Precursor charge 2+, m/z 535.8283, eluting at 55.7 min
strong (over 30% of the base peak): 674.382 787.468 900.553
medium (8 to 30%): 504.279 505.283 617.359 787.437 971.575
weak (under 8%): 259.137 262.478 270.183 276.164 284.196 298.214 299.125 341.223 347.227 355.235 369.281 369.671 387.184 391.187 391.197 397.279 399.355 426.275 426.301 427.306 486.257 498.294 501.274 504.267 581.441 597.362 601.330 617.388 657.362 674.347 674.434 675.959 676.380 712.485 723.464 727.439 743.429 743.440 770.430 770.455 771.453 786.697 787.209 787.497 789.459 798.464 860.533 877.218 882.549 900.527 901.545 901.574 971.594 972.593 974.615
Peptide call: VLALGLIEDK
Chance of being right: 0.85
Not ruled out: VALLGLIEDK (0.10)
Mods: none; Elemental formula: C49H87N11O15; Matched intensity: 58%; Source protein: CN hydrolase domain-containing protein (NEF87_002976, A0ABY6HT45); Species: Candidatus Lokiarchaeum; Measured neutral mass: 1069.642 Da; Peptide ends: one end was not made by the enzyme
Fragment ions, taking the likeliest candidate:
m/z 391.187: y3
m/z 504.267: y4
m/z 617.359: y5
m/z 674.382: y6
m/z 787.468: y7
m/z 971.575: y9
m/z 284.196: b3
m/z 397.279: b4
m/z 486.257: y4-H2O
m/z 657.362: y6-NH3
m/z 770.430: y7-NH3
m/z 298.214: LAL internal
m/z 355.235: LALG internal

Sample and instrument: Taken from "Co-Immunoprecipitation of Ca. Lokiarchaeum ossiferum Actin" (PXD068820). The sample comes from Candidatus Lokiarchaeum ossiferum. Experimental condition: material: formaldehyde-crosslinked cell lysate; treatment: anti-Lokiactin antibody pull-down; extract: immunoprecipitation, on-bead digest. Enzyme used for proteolysis: trypsin. Instrument: timsTOF HT.